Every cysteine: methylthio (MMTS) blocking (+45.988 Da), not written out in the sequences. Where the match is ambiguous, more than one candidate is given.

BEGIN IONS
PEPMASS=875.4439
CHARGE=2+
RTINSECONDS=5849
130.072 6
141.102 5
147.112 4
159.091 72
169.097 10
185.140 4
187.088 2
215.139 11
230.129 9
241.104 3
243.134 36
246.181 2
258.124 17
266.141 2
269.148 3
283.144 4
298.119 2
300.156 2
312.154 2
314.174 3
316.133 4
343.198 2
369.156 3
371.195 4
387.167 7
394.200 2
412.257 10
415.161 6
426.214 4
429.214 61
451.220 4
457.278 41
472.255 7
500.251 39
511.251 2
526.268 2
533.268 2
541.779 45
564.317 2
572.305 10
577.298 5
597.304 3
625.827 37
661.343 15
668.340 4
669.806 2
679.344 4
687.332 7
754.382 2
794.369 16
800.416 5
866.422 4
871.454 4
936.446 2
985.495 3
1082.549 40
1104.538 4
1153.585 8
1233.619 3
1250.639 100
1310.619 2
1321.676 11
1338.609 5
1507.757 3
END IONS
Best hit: LEWAPAPNALDDPNVK 0.99
Backbone bonds with an ion: 13 of 15
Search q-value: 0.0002
Measured neutral mass: 1748.873 Da
Order not fixed by the main ion series: L1-E2, P13-N14
Marked peaks:
141.102  int AP-CO
147.112  y1
159.091  imm(W)
169.097  int AP
215.139  a2
230.129  int WA-CO
243.134  b2
246.181  y2
258.124  int WA
300.156  int ALD
343.198  y3-NH3
369.156  int EWA-H2O
387.167  int EWA
426.214  int WAPA
429.214  b3
457.278  y4
472.255  a4
500.251  b4
511.251  int PNALD
533.268  y10-NH3++
541.779  y10++
564.317  int PAPNAL
572.305  y5
577.298  y11++
597.304  b5
625.827  y12++
661.343  y13++
668.340  b6
687.332  y6
754.382  y14++
800.416  y7
871.454  y8
985.495  y9
1082.549  y10
1153.585  y11
1233.619  y12-NH3
1250.639  y12
1321.676  y13
1507.757  y14

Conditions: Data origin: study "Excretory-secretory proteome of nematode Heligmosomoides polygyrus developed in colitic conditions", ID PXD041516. The origin of the sample is Heligmosomoides polygyrus bakeri. Sample conditions: material: excretory-secretory products; time: L4 stage (6 days post infection). enzyme=trypsin. MS instrument: LTQ Orbitrap Elite.